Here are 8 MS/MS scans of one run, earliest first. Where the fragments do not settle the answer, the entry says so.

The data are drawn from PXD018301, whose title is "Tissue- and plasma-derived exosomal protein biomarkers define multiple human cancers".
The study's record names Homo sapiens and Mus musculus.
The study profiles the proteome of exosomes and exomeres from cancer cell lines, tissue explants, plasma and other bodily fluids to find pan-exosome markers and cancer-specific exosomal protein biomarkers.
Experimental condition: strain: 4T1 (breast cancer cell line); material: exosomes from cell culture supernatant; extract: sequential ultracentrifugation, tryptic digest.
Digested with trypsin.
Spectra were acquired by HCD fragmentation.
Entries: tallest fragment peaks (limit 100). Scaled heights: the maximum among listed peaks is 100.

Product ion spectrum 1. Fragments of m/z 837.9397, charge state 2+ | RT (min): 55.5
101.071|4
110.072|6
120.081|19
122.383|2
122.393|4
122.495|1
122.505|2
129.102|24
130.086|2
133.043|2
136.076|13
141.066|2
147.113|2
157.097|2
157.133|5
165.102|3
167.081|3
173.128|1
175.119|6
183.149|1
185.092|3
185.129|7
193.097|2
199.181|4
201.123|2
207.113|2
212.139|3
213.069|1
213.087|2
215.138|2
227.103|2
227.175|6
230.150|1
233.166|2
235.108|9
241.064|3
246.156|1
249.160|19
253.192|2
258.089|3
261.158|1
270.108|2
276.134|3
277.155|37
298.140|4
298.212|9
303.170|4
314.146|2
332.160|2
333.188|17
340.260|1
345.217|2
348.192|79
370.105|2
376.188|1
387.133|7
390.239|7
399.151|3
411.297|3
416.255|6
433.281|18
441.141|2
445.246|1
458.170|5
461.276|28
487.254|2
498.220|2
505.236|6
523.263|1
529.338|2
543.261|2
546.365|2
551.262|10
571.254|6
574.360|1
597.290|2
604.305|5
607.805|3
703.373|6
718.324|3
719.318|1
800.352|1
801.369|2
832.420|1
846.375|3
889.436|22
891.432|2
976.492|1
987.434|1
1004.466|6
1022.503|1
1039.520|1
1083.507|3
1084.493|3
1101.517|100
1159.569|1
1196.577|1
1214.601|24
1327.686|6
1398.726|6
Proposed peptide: IYAILPDGEVVGDSAR
Estimated confidence: very high
Fragment annotation: 175.119 y1 | 246.156 y2 | 333.188 y3 | 505.236 y5 | 604.305 y6 | 703.373 y7 | 832.420 y8 | 889.436 y9 | 1004.466 y10 | 1101.517 y11 | 551.262 y11²⁺ | 1214.601 y12 | 607.805 y12²⁺ | 1327.686 y13 | 1398.726 y14 | 277.155 b2 | 348.192 b3 | 461.276 b4 | 574.360 b5 | 987.434 y10-NH3 | 1083.507 y11-H2O | 1084.493 y11-NH3 | 249.160 a2 | 433.281 a4 | 546.365 a5 | 129.102 VG-CO internal | 157.097 VG internal | 157.133 AI-CO internal | 185.092 PD-CO internal | 185.129 AI internal | 199.181 IL-CO internal | 207.113 YA-CO internal | 213.087 PD internal | 227.175 IL internal | 235.108 YA internal | 270.108 PDG internal | 298.212 AIL internal | 399.151 PDGE internal | 498.220 PDGEV internal | 597.290 PDGEVV internal | 136.076 imm(Y)

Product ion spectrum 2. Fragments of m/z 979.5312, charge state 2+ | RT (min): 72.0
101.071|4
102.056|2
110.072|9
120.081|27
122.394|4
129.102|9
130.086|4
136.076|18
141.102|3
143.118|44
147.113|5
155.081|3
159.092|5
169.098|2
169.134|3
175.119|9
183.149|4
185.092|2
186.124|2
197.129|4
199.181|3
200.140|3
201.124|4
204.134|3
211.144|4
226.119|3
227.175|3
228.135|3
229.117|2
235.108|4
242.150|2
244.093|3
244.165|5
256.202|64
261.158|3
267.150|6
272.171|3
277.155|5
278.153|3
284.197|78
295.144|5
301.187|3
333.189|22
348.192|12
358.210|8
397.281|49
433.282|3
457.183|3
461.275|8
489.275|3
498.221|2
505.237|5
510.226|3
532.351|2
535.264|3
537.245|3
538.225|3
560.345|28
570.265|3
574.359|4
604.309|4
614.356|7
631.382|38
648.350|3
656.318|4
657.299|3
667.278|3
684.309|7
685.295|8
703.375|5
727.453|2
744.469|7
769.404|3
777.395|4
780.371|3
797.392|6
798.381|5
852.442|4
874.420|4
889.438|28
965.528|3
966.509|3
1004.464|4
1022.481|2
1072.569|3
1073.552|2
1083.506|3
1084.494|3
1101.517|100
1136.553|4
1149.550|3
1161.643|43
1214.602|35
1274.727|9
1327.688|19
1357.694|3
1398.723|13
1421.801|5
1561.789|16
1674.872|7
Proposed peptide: [+57.0215]-LLIYAILPDGEVVGDSAR
Estimated confidence: moderate
Fragment annotation: 175.119 y1 | 333.189 y3 | 505.237 y5 | 604.309 y6 | 703.375 y7 | 889.438 y9 | 1004.464 y10 | 1101.517 y11 | 1214.602 y12 | 1327.688 y13 | 1398.723 y14 | 1561.789 y15 | 1674.872 y16 | 284.197 b2 | 397.281 b3 | 560.345 b4 | 631.382 b5 | 744.469 b6 | 1083.506 y11-H2O | 1084.494 y11-NH3 | 143.118 a1 | 256.202 a2 | 532.351 a4 | 183.149 LP-CO internal | 199.181 LI-CO internal | 201.124 EV-CO internal | 211.144 LP internal | 227.175 LI internal | 229.117 EV internal | 235.108 YA internal | 277.155 IY internal | 348.192 IYA internal | 461.275 LIYA internal | 498.221 PDGEV internal | 102.056 imm(E) | 136.076 imm(Y)

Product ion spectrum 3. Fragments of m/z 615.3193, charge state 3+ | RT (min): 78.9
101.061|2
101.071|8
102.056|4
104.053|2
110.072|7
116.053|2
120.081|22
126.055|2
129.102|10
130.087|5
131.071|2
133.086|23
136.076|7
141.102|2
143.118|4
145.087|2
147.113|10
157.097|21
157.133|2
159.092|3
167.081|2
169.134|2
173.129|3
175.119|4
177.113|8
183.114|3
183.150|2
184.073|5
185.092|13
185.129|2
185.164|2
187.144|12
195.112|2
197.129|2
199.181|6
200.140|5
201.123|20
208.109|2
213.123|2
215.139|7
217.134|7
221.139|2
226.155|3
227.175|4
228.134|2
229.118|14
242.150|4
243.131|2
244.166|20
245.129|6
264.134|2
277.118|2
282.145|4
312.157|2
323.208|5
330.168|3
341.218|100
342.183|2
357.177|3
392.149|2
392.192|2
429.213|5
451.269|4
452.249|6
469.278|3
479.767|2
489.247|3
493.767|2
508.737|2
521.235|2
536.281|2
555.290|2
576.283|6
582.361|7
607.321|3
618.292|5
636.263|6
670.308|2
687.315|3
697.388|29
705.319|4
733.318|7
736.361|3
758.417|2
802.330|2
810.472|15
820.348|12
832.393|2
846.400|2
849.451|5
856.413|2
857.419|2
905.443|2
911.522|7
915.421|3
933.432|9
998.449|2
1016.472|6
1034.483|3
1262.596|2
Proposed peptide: SPPFFEN[+0.9840]LTLDLQPPK
Estimated confidence: very high
Fragment annotation: 147.113 y1 | 244.166 y2 | 341.218 y3 | 469.278 y4 | 582.361 y5 | 697.388 y6 | 810.472 y7 | 911.522 y8 | 185.092 b2 | 282.145 b3 | 429.213 b4 | 576.283 b5 | 705.319 b6 | 820.348 b7 | 933.432 b8 | 1034.483 b9 | 1262.596 b11 | 129.102 y1-H2O | 130.087 y1-NH3 | 226.155 y2-H2O | 323.208 y3-H2O | 451.269 y4-H2O | 452.249 y4-NH3 | 167.081 b2-H2O | 264.134 b3-H2O | 687.315 b6-H2O | 915.421 b8-H2O | 1016.472 b9-H2O | 157.097 a2 | 905.443 a8 | 187.144 LT-CO internal | 195.112 PP internal | 197.129 LT-H2O internal | 201.123 N[+0.9840]L-CO internal | 215.139 LT internal | 217.134 PF-CO internal | 229.118 N[+0.9840]L internal | 242.150 LQ internal | 245.129 PF internal | 277.118 FE internal | 312.157 N[+0.9840]LT-H2O internal | 330.168 N[+0.9840]LT internal | 342.183 PPF internal | 357.177 DLQ internal | 489.247 PPFF internal | 618.292 PPFFE internal | 636.263 PFFEN[+0.9840] internal | 733.318 PPFFEN[+0.9840] internal | 101.071 imm(Q) | 102.056 imm(E) | 120.081 imm(F)

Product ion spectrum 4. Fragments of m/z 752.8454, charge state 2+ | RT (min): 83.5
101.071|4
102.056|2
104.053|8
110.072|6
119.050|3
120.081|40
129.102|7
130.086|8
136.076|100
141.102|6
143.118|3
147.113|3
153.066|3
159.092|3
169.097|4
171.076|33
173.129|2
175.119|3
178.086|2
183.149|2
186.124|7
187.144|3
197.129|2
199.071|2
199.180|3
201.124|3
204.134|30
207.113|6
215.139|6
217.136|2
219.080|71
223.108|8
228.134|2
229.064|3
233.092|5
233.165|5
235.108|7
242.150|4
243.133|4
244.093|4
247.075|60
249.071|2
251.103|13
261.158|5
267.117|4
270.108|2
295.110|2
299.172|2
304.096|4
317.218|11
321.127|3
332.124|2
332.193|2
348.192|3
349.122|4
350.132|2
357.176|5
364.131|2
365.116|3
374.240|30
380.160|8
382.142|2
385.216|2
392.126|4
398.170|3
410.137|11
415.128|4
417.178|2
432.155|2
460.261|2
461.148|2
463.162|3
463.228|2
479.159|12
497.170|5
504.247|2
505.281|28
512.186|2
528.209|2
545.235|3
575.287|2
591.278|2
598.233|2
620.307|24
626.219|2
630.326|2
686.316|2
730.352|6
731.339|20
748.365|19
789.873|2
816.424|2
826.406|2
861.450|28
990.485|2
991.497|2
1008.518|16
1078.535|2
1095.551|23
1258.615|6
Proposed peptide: DMYSFLQDMGLK[+57.0215]
Estimated confidence: low
Other possibilities: DMYSFLQDM[+57.0215]GLK [very low]
The doubt is over which residue is modified.
Fragment annotation under the best match: 204.134 y1 | 317.218 y2 | 374.240 y3 | 505.281 y4 | 620.307 y5 | 748.365 y6 | 861.450 y7 | 1008.518 y8 | 1095.551 y9 | 1258.615 y10 | 247.075 b2 | 410.137 b3 | 497.170 b4 | 186.124 y1-H2O | 730.352 y6-H2O | 731.339 y6-NH3 | 991.497 y8-NH3 | 229.064 b2-H2O | 392.126 b3-H2O | 479.159 b4-H2O | 219.080 a2 | 382.142 a3 | 207.113 SF-CO internal | 223.108 YS-CO internal | 233.092 YS-H2O internal | 233.165 FL-CO internal | 235.108 SF internal | 242.150 LQ internal | 244.093 QD internal | 251.103 YS internal | 261.158 FL internal | 267.117 MY-CO internal | 295.110 MY internal | 304.096 DMG internal | 348.192 SFL internal | 357.176 LQD internal | 380.160 YSF-H2O internal | 398.170 YSF internal | 417.178 DMGL internal | 432.155 QDMG internal | 504.247 FLQD internal | 101.071 imm(Q) | 104.053 imm(M) | 120.081 imm(F) | 136.076 imm(Y)

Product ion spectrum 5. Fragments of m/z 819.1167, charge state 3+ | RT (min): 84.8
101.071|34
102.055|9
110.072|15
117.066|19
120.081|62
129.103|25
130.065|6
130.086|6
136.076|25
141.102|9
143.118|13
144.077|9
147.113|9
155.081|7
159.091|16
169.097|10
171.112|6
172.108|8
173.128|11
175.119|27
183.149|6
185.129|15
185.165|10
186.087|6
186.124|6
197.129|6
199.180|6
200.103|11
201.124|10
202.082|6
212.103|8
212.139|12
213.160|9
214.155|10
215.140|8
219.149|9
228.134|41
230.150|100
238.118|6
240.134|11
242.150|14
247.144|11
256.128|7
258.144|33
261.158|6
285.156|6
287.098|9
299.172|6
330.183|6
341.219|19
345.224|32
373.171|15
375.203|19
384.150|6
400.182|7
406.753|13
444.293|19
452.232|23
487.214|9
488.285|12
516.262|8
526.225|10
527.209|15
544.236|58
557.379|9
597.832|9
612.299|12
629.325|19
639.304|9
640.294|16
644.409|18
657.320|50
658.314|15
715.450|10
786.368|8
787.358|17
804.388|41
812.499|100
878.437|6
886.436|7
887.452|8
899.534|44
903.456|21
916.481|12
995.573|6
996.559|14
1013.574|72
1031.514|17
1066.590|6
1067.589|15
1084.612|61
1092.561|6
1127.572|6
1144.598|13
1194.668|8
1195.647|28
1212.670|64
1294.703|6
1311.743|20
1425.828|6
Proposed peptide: [+57.0215]-SIDNGIFVQLVQANSPASLVGLR
Estimated confidence: very low
Other possibilities: SID[+57.0215]NGIFVQLVQANSPASLVGLR [very low]
The doubt is over which residue is modified.
Fragment annotation under the best match: 175.119 y1 | 345.224 y3 | 444.293 y4 | 557.379 y5 | 644.409 y6 | 715.450 y7 | 812.499 y8 | 406.753 y8²⁺ | 899.534 y9 | 1013.574 y10 | 1084.612 y11 | 1212.670 y12 | 1311.743 y13 | 258.144 b2 | 373.171 b3 | 487.214 b4 | 544.236 b5 | 657.320 b6 | 804.388 b7 | 903.456 b8 | 1031.514 b9 | 1144.598 b10 | 995.573 y10-H2O | 1067.589 y11-NH3 | 1194.668 y12-H2O | 1195.647 y12-NH3 | 597.832 y12-H2O²⁺ | 1294.703 y13-NH3 | 240.134 b2-H2O | 526.225 b5-H2O | 527.209 b5-NH3 | 639.304 b6-H2O | 640.294 b6-NH3 | 787.358 b7-NH3 | 886.436 b8-NH3 | 1127.572 b10-NH3 | 117.066 a1 | 230.150 a2 | 629.325 a6 | 141.102 PA-CO internal | 143.118 GI-CO internal | 169.097 PA internal | 171.112 GI internal | 172.108 QA-CO internal | 173.128 SL-CO internal | 185.165 LV-CO internal | 186.087 AN internal | 200.103 QA internal | 201.124 SL internal | 202.082 NS internal | 213.160 LV internal | 214.155 QL-CO internal | 219.149 FV-CO internal | 228.134 VQ internal | 238.118 SPA-H2O internal | 242.150 QL internal | 247.144 FV internal | 256.128 SPA internal | 261.158 IF internal | 285.156 NGI internal | 287.098 DNG internal | 299.172 VQA internal | 341.219 VQL internal | 375.203 FVQ internal | 400.182 IDNG internal | 488.285 IFVQ internal | 101.071 imm(Q) | 120.081 imm(F)

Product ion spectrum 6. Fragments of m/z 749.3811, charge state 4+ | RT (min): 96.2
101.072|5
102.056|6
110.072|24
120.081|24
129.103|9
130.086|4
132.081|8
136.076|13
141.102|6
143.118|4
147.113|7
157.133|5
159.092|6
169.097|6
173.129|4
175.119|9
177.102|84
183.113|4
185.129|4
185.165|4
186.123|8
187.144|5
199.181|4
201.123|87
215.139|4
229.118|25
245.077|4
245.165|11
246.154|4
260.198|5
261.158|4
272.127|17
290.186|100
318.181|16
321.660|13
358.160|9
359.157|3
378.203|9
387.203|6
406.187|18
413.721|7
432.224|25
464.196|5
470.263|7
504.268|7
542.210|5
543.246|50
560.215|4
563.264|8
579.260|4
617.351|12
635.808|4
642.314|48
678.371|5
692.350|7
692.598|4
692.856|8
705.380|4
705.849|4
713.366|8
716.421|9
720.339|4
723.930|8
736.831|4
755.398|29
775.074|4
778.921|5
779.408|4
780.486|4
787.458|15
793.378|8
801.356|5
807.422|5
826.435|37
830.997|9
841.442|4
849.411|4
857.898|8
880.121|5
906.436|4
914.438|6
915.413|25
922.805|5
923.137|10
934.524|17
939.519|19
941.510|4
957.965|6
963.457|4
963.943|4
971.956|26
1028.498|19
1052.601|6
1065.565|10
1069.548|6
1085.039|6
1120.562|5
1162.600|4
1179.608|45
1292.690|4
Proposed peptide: DIEDSIKGELSGH[+57.0215]FEDLLLAIVHC[+57.0215]AR
Estimated confidence: very low
Other possibilities: DIEDSIK[+57.0215]GELSGHFEDLLLAIVHC[+57.0215]AR [very low]; DIEDSIKGE[+57.0215]LSGHFEDLLLAIVHC[+57.0215]AR [very low]
The doubt is over which residue is modified.
Fragment annotation under the best match: 175.119 y1 | 246.154 y2 | 406.187 y3 | 543.246 y4 | 272.127 y4²⁺ | 642.314 y5 | 321.660 y5²⁺ | 755.398 y6 | 378.203 y6²⁺ | 826.435 y7 | 413.721 y7²⁺ | 939.519 y8 | 470.263 y8²⁺ | 1052.601 y9 | 705.380 y12²⁺ | 778.921 y13²⁺ | 841.442 y22³⁺ | 922.805 y24³⁺ | 692.350 y24⁴⁺ | 229.118 b2 | 358.160 b3 | 560.215 b5 | 793.378 b14²⁺ | 857.898 b15²⁺ | 915.413 b16²⁺ | 971.956 b17²⁺ | 1028.498 b18²⁺ | 1085.039 b19²⁺ | 1120.562 b20²⁺ | 542.210 b5-H2O | 201.123 a2 | 157.133 LA-CO internal | 185.129 LA internal | 186.123 KG internal | 245.077 ED internal | 102.056 imm(E) | 110.072 imm(H) | 120.081 imm(F) | 692.598 y24⁴⁺ isotope | 923.137 y24³⁺ isotope

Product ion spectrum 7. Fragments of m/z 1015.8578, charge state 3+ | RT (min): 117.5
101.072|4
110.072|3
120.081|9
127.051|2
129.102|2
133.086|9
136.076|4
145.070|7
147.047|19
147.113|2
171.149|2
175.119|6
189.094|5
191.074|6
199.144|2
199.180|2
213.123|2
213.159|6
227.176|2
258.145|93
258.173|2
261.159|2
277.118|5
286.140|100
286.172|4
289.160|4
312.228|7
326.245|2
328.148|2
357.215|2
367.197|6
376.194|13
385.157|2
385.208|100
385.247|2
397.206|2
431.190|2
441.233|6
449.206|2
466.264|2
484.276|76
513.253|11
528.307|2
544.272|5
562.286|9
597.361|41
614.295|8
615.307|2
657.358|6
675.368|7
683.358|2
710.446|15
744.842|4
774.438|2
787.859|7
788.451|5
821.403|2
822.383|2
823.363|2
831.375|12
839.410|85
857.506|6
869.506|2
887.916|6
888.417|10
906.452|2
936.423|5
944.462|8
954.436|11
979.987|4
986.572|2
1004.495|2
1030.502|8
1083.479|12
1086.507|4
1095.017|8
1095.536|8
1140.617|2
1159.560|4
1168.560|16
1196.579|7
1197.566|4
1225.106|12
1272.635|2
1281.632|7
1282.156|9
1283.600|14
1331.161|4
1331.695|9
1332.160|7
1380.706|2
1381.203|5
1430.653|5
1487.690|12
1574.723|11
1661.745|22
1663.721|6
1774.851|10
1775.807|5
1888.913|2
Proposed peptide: [+57.0215]-DLVVLLFETALLSSGFSLEDPQTHSNR
Estimated confidence: moderate
Other possibilities: D[+57.0215]LVVLLFETALLSSGFSLEDPQTHSNR [very low]
The doubt is over which residue is modified.
Fragment annotation under the best match: 175.119 y1 | 289.160 y2 | 376.194 y3 | 513.253 y4 | 614.295 y5 | 839.410 y7 | 954.436 y8 | 1083.479 y9 | 1196.579 y10 | 1283.600 y11 | 1430.653 y12 | 1487.690 y13 | 1574.723 y14 | 787.859 y14²⁺ | 1661.745 y15 | 831.375 y15²⁺ | 1774.851 y16 | 887.916 y16²⁺ | 944.462 y17²⁺ | 979.987 y18²⁺ | 1030.502 y19²⁺ | 1095.017 y20²⁺ | 1168.560 y21²⁺ | 1225.106 y22²⁺ | 1281.632 y23²⁺ | 1331.161 y24²⁺ | 1380.706 y25²⁺ | 286.140 b2 | 385.208 b3 | 484.276 b4 | 597.361 b5 | 710.446 b6 | 857.506 b7 | 986.572 b8 | 821.403 y7-H2O | 822.383 y7-NH3 | 936.423 y8-H2O | 1086.507 y20-NH3²⁺ | 1159.560 y21-H2O²⁺ | 1272.635 y23-H2O²⁺ | 367.197 b3-H2O | 466.264 b4-H2O | 1140.617 b10-H2O | 258.145 a2 | 357.215 a3 | 171.149 VV-CO internal | 199.144 VV internal | 199.180 LL-CO internal | 213.159 LV internal | 227.176 LL internal | 261.159 LF internal | 277.118 FE internal | 312.228 LVV internal | 326.245 VLL internal | 385.247 ALLS internal | 101.072 imm(Q) | 110.072 imm(H) | 120.081 imm(F) | 888.417 y16²⁺ isotope | 1381.203 y25²⁺ isotope

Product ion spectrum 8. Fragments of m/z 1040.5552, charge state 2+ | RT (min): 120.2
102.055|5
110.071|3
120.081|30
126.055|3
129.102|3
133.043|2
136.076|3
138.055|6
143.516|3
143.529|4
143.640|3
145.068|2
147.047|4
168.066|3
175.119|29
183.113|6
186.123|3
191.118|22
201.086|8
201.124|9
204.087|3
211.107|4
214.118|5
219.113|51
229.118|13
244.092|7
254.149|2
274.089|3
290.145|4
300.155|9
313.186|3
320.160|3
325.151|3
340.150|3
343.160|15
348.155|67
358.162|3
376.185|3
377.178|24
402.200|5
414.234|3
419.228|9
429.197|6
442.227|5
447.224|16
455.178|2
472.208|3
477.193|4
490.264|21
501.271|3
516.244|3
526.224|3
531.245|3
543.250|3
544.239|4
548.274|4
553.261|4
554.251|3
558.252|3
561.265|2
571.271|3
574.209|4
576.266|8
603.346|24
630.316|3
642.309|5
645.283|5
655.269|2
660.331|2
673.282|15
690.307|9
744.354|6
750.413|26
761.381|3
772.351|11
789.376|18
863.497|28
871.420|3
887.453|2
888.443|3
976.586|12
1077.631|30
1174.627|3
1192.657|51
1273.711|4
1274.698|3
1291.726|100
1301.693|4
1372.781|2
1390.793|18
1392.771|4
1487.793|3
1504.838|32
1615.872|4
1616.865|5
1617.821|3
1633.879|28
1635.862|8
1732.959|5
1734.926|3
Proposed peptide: FAEVENVVDTILFLLSN[+0.9840]R
Estimated confidence: very high
Fragment annotation: 175.119 y1 | 290.145 y2 | 377.178 y3 | 490.264 y4 | 603.346 y5 | 750.413 y6 | 863.497 y7 | 976.586 y8 | 1077.631 y9 | 1192.657 y10 | 1291.726 y11 | 1390.793 y12 | 1504.838 y13 | 1633.879 y14 | 1732.959 y15 | 219.113 b2 | 348.155 b3 | 447.224 b4 | 576.266 b5 | 690.307 b6 | 789.376 b7 | 888.443 b8 | 1273.711 y11-H2O | 1274.698 y11-NH3 | 1372.781 y12-H2O | 1615.872 y14-H2O | 1616.865 y14-NH3 | 558.252 b5-H2O | 673.282 b6-NH3 | 772.351 b7-NH3 | 871.420 b8-NH3 | 191.118 a2 | 320.160 a3 | 419.228 a4 | 548.274 a5 | 761.381 a7 | 183.113 LS-H2O internal | 186.123 NV-CO internal | 201.086 AE internal | 201.124 LS internal | 211.107 EV-H2O internal | 214.118 NV internal | 229.118 EV internal | 244.092 EN internal | 300.155 AEV internal | 313.186 NVV internal | 325.151 VEN-H2O internal | 340.150 EVE-H2O internal | 343.160 VEN internal | 358.162 EVE internal | 429.197 AEVE internal | 442.227 VENV internal | 102.055 imm(E) | 120.081 imm(F)